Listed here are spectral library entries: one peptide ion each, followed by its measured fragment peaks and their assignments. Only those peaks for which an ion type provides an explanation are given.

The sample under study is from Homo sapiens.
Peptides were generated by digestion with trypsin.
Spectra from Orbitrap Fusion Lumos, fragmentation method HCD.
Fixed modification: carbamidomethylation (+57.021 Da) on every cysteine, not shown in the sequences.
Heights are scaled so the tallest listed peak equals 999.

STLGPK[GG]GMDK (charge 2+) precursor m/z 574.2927
    147.11; 93 <y1>
    161.09; 197 <a2>
    171.08; 102 <b2-H2O>
    189.09; 283 <b2>
    284.16; 209 <b3-H2O>
    395.20; 233 <y6 2+>
    397.22; 96 <int(GPK[GG])>
    423.71; 209 <y7 2+>
    450.20; 150 <y4>
    480.25; 393 <y8 2+>
    789.39; 520 <y6>
    828.39; 137 <y7-H2O>
    846.41; 999 <y7>
    959.50; 323 <y8>
Match probability: 98%

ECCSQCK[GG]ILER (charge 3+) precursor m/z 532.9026
    133.04; 248 <Imm-C(cam)>
    175.12; 291 <y1>
    216.10; 189 <int(SQ)>
    272.07; 240 <b2-H2O>
    304.16; 293 <y2>
    386.74; 253 <y5 2+>
    417.25; 999 <y3>
    530.33; 644 <y4>
    654.32; 211 <y9 2+>
    772.47; 185 <y5>
    932.49; 258 <y6>
Match probability: 99%